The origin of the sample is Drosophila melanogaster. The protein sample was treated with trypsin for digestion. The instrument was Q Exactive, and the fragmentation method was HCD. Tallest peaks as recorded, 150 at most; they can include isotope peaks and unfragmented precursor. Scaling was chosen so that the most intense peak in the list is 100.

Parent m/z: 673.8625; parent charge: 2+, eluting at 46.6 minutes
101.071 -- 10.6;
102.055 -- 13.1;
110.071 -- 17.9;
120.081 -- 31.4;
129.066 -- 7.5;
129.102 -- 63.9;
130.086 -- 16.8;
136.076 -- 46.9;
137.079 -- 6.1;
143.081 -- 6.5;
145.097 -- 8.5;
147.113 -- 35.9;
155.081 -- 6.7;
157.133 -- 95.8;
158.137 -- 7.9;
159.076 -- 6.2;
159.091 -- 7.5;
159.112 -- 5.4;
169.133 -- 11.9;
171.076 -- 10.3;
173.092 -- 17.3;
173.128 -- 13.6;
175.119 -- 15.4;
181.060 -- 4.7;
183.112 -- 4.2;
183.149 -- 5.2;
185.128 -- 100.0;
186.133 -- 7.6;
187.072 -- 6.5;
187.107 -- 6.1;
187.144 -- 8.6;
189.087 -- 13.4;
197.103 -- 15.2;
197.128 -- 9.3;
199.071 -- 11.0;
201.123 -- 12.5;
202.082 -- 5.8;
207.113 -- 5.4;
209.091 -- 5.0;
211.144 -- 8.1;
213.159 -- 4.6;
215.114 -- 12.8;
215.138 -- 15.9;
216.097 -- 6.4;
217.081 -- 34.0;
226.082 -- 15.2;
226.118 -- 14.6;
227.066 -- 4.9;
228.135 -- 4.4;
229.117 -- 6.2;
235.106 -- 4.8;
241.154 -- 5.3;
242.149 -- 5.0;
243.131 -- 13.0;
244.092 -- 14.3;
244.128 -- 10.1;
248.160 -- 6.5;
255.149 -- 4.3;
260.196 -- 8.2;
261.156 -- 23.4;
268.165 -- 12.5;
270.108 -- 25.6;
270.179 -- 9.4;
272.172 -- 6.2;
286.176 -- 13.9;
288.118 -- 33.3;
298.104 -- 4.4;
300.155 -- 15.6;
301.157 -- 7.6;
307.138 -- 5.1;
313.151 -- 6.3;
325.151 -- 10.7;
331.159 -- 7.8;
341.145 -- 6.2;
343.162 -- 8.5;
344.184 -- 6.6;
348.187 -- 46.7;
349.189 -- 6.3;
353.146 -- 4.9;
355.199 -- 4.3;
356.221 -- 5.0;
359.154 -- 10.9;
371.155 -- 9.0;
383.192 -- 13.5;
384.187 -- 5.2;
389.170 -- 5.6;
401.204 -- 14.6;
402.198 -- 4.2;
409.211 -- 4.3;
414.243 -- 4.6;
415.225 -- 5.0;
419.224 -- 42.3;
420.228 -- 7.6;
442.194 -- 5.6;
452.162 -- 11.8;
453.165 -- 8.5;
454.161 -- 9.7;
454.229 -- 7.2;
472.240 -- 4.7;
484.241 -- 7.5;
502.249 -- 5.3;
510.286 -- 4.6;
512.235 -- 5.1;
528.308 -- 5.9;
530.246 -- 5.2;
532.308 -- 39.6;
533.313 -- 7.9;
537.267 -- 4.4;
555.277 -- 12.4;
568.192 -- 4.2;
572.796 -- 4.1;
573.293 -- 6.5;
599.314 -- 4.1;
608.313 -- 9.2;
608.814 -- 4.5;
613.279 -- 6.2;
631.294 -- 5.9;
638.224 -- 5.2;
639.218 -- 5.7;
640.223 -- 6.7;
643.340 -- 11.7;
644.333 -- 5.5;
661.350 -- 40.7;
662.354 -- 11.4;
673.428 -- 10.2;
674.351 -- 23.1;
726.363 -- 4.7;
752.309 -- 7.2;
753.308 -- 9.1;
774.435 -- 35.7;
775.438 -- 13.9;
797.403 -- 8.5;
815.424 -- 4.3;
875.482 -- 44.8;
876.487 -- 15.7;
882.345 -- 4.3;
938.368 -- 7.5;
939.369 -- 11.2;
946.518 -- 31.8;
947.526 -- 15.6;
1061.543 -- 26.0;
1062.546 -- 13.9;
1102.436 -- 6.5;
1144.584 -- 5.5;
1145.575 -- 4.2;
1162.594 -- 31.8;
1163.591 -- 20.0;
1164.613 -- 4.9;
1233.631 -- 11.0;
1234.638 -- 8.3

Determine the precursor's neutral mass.
1345.710 Da, obtained as 2 × (m/z − 1.00728).

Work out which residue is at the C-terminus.
K = lysine.

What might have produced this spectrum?
LATDATLELASNK - 0.99

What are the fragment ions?
147.113 = y1 | 261.156 = y2 | 348.187 = y3 | 419.224 = y4 | 532.308 = y5 | 661.350 = y6 | 774.435 = y7 | 875.482 = y8 | 946.518 = y9 | 1061.543 = y10 | 1162.594 = y11 | 1233.631 = y12 | 185.128 = b2 | 286.176 = b3 | 401.204 = b4 | 472.240 = b5 | 573.293 = b6 | 129.102 = y1-H2O | 130.086 = y1-NH3 | 244.128 = y2-NH3 | 331.159 = y3-NH3 | 402.198 = y4-NH3 | 643.340 = y6-H2O | 1144.584 = y11-H2O | 572.796 = y11-H2O++ | 608.313 = y12-H2O++ | 268.165 = b3-H2O | 383.192 = b4-H2O | 454.229 = b5-H2O | 555.277 = b6-H2O | 797.403 = b8-H2O | 157.133 = a2 | 145.097 = AT-CO internal | 155.081 = AT-H2O internal | 159.076 = AS internal | 173.092 = AT internal | 187.072 = DA internal | 187.144 = TL-CO internal | 189.087 = TD-CO internal | 197.128 = TL-H2O internal | 199.071 = TD-H2O internal | 202.082 = SN internal | 215.138 = TL internal | 217.081 = TD internal | 243.131 = LE internal | 270.108 = ATD-H2O internal | 288.118 = ATD internal | 344.184 = TLE internal | 359.154 = ATDA internal | 102.055 = imm. E | 158.137 = a2 isotope | 186.133 = b2 isotope | 349.189 = y3 isotope | 420.228 = y4 isotope | 533.313 = y5 isotope | 608.814 = y12-H2O++ isotope | 662.354 = y6 isotope | 775.438 = y7 isotope | 876.487 = y8 isotope | 947.526 = y9 isotope | 1062.546 = y10 isotope | 1163.591 = y11 isotope | 1234.638 = y12 isotope

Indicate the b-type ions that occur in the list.
b2, b3, b4, b5 and b6.

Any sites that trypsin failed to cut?
Missed cleavages: none.